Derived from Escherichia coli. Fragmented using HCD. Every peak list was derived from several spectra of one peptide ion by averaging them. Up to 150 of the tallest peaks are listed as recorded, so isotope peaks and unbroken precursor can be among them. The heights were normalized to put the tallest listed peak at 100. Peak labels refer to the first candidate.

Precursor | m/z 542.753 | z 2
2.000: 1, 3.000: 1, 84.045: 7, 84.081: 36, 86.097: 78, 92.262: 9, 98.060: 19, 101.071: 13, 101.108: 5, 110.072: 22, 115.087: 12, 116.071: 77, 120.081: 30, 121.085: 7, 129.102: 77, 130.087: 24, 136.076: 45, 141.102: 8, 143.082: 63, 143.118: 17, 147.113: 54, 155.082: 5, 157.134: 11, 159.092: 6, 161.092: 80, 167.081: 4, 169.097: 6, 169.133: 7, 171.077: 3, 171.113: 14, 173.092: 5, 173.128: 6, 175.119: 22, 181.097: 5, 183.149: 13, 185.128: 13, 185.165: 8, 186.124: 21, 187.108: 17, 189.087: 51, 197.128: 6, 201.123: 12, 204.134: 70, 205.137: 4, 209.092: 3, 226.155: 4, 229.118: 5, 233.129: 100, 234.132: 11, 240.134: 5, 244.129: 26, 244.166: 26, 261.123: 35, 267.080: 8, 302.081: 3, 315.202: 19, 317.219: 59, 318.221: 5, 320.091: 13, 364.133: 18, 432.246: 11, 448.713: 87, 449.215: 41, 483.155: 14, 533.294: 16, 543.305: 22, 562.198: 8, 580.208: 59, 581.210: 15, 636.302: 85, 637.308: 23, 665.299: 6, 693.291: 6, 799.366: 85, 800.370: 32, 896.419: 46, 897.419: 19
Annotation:
- 84.08: imm(K-NH3)
- 86.10: imm(L/I)
- 101.11: imm(K)
- 129.10: y1-H2O
- 130.09: y1-NH3
- 136.08: imm(Y)
- 143.12: int(IG-CO)
- 147.11: y1
- 161.09: a2
- 171.08: b2-H2O
- 171.11: int(IG)
- 186.12: y2-H2O
- 187.11: y2-NH3
- 189.09: b2
- 201.12: int(DI-CO)
- 204.13: y2
- 205.14: y2 isotope
- 229.12: int(DI)
- 233.13: int(PY-CO)
- 234.13: int(PY-CO) isotope
- 261.12: int(PY)
- 267.08: int(YC)
- 302.08: int(CTD-H2O)
- 317.22: y3
- 318.22: y3 isotope
- 320.09: int(CTD)
- 364.13: int(PYC)
- 432.25: y4
- 448.71: y8²⁺
- 449.22: y8²⁺ isotope
- 483.16: int(YCTD)
- 533.29: y5
- 580.21: int(PYCTD)
- 581.21: int(PYCTD) isotope
- 636.30: y6
- 637.31: y6 isotope
- 693.29: int(PYCTDI)
- 799.37: y7
- 800.37: y7 isotope
- 896.42: y8
- 897.42: y8 isotope
Proposed peptide: STPYCTDIGK
Assignment confidence: 99%
Share of listed intensity explained: 73%
Bond coverage: 8 of 9
Protein: 2-oxoglutarate dehydrogenase E1 component (sucA, P0AFG3)
Location: 404-413
Order taken from the database: S1-T2